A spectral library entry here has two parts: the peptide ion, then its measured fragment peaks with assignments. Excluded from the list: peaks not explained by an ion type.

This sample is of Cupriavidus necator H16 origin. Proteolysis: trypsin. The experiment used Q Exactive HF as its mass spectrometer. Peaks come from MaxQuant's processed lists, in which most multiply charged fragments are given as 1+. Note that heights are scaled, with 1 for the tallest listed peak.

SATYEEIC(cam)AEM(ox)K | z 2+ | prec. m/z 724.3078
129.102 0.27 (y(1)-H2O)
130.086 0.13 (y(1)-NH3)
131.082 0.75 (a(2))
133.043 0.08 (immonium C(cam))
136.076 1.00 (immonium Y)
147.113 0.14 (y(1))
159.076 0.65 (b(2))
237.124 0.61 (TY-CO internal)
242.114 0.44 (b(3)-H2O)
259.094 0.10 (EE internal)
260.124 0.28 (b(3))
265.117 0.33 (TY internal)
293.115 0.14 (YE internal)
294.147 0.41 (y(2))
394.159 0.09 (TYE internal)
405.177 0.12 (b(4)-H2O)
422.158 0.12 (YEE internal)
423.189 0.12 (b(4))
494.222 0.20 (y(4))
523.205 0.08 (TYEE internal)
590.260 0.19 (y(5)-CH4SO)
654.258 0.31 (y(5))
703.344 0.08 (y(6)-CH4SO)
767.344 0.11 (y(6))
832.391 0.10 (y(7)-CH4SO)
896.377 0.16 (y(7))
961.423 0.10 (y(8)-CH4SO)
1025.426 0.21 (b(9))
1124.493 0.14 (y(9)-CH4SO)
ID confidence: near certain

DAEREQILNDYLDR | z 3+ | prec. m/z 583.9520
101.071 0.10 (immonium Q)
102.056 0.13 (immonium E)
112.087 0.13 (immonium R-NH3)
136.076 0.51 (immonium Y)
158.092 0.09 (y(1)-NH3)
159.077 0.58 (a(2))
175.119 0.88 (y(1))
187.071 0.30 (b(2))
273.119 0.17 (y(2)-NH3)
290.146 0.14 (y(2))
403.229 0.25 (y(3))
566.294 0.83 (y(4))
601.258 0.13 (b(5))
681.316 0.28 (y(5))
701.324 0.12 (a(6))
729.315 0.97 (b(6))
778.341 0.16 (y(6)-NH3)
795.364 1.00 (y(6))
842.401 0.82 (b(7))
891.418 0.08 (y(7)-NH3)
908.453 0.34 (y(7))
955.491 0.11 (b(8))
ID confidence: near certain

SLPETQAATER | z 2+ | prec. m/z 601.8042
173.129 1.00 (a(2))
175.120 0.28 (y(1))
199.108 0.60 (PE-CO internal)
227.103 0.56 (PE internal)
476.250 0.17 (y(4))
547.281 0.19 (y(5))
776.388 0.80 (y(7))
905.432 0.28 (y(8))
1002.483 0.59 (y(9))
ID confidence: near certain